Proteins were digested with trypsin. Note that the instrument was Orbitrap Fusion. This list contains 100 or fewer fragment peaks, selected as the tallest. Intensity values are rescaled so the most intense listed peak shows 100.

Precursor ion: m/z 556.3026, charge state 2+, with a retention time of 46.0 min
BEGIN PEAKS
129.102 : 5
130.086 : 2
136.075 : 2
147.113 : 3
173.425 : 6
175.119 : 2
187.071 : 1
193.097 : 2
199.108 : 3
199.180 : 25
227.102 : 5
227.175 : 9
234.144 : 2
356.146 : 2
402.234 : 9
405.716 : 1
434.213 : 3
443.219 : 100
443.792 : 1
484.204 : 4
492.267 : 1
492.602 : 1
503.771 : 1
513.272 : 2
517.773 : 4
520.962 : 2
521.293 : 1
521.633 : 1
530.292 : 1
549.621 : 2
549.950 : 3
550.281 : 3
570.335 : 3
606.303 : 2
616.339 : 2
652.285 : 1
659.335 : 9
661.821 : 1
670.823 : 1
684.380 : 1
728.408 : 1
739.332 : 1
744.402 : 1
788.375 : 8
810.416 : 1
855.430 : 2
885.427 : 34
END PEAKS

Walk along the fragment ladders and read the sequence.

Neutral precursor mass: 1110.591 Da, from m/z 556.3026 at charge 2+.

Here is the y series, read from the C-terminus and starting from water plus a proton (19.018):
y1 147.113: +128.095 = K
y2 234.144: +87.031 = S
y4 402.234: +168.090 = maybe A + P; order not shown
y5 530.292: +128.058 = Q
y6 659.335: +129.043 = E
y7 788.375: +129.040 = E
y8 885.427: +97.052 = P
Step from the last y ion to MH+: 226.17 = possibly L/I + L/I

These singly charged ions give only part of the sequence: [226.17]PEEQ[168.090]SK.

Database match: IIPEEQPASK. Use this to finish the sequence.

Gap 226.17 -> II (226.168)
Gap 168.090 -> PA (168.090)
The peptide's calculated mass is 1110.592 Da.

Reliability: almost certain
Matched peaks: {"y1+": 147.113, "y2+": 234.144, "y4+": 402.234, "y5+": 530.292, "y6+": 659.335, "y7+": 788.375, "y8+": 885.427, "y8++": 443.219, "b2+": 227.175, "y1-H2O+": 129.102, "y1-NH3+": 130.086, "y8-H2O++": 434.213, "a2+": 199.180, "internal-PE-CO": 199.108, "internal-PE": 227.102, "internal-PEE": 356.146, "internal-PEEQ": 484.204}